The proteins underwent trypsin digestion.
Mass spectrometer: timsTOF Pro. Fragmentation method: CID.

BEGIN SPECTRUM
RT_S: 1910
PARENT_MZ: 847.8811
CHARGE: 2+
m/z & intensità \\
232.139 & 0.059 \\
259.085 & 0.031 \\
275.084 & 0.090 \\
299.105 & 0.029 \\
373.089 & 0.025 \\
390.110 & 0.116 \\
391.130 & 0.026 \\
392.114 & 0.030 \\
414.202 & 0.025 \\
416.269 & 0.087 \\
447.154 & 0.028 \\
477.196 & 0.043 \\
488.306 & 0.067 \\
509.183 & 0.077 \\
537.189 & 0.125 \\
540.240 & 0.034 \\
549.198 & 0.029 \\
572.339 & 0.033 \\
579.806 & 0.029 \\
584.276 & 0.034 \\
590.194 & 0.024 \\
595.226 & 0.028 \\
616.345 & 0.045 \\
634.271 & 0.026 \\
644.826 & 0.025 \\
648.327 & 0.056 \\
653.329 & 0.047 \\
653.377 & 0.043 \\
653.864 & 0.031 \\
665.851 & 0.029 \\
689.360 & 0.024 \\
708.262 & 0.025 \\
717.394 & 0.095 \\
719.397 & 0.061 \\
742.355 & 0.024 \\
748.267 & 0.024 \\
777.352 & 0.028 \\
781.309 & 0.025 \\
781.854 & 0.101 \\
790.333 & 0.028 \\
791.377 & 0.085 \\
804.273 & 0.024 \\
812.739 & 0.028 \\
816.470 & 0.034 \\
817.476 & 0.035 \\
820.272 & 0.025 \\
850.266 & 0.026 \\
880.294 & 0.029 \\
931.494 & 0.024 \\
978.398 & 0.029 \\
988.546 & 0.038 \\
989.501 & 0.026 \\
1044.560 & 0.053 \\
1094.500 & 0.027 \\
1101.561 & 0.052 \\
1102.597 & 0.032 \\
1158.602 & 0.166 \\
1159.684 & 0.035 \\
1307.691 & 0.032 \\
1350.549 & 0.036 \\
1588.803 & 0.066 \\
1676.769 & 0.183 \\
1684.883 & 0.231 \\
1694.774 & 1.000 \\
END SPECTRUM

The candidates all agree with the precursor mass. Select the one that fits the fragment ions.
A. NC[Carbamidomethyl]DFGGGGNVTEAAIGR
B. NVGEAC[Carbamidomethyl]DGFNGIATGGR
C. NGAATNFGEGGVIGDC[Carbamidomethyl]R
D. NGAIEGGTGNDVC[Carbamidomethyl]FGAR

A: NC[Carbamidomethyl]DFGGGGNVTEAAIGR. The b and y ions that match come to 13 for A, 1 for B, 0 for C and 0 for D.

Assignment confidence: almost certain, 99%
Peak annotations:
y2 232.14
b2 275.08
b3-NH3 373.09
b3 390.11
y4 416.27
a4 509.18
b4 537.19
y13^2 579.81
y6 616.35
y14-NH3^2 644.83
y14^2 653.33
y7 717.39
y16-H2O^2 781.85
y8 816.47
y8 13C 817.48
b10 978.40
y11 1044.56
y12 1101.56
y13 1158.60
b14 1350.55
parent 1694.77